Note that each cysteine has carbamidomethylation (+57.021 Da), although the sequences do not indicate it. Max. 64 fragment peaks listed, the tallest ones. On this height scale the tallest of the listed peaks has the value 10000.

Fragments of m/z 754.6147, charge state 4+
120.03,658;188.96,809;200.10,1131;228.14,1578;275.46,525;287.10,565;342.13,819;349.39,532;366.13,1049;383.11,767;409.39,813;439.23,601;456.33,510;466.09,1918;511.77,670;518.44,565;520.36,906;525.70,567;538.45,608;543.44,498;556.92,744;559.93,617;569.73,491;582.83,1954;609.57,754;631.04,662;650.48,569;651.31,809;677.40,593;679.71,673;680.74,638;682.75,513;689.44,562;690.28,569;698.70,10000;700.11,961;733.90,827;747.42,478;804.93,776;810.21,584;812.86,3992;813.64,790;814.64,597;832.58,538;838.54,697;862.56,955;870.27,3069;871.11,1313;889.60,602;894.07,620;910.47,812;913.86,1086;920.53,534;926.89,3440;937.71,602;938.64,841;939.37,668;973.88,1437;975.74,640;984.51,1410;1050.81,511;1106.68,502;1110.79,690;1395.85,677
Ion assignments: 518.44 y5 | 1395.85 y13 | 698.70 y13²⁺ | 812.86 y15²⁺ | 870.27 y16²⁺ | 926.89 y17²⁺ | 188.96 b2 | 409.39 b4 | 838.54 b8 | 582.83 b11²⁺ | 520.36 b5-NH3 | 920.53 b9-NH3 | 894.07 b17-H2O²⁺
Putative peptide: STYGKEGDVLNLDIDPSTHPAWTGGEQK
Match confidence: 99%
Chemical formula: C131H199N35O47; Theoretical neutral mass: 3014.4258 Da; Share of listed intensity explained: 42%; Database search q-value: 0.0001; Source protein: 50S ribosomal protein L31 (rpmE, A0A1S1P7M3); Protein's organism: Methylorubrum extorquens; Observed mass: 3014.430 Da; Residues the ladder does not order: S1-T2, Y3-G4, K5-D8, V9-N11, I14-D15, P16-T23, G24-K28

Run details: The sample derives from Methylorubrum extorquens PA1. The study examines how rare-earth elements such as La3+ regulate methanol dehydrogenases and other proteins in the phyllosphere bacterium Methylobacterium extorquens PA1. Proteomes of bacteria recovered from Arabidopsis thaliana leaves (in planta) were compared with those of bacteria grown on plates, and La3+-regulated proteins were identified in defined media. Sample details: strain: PA1; material: bacterial cells. Peptides were generated by digestion with trypsin. Instrument: Orbitrap Fusion; fragmentation: HCD. Expect fragment mass errors of up to 0.5 m/z.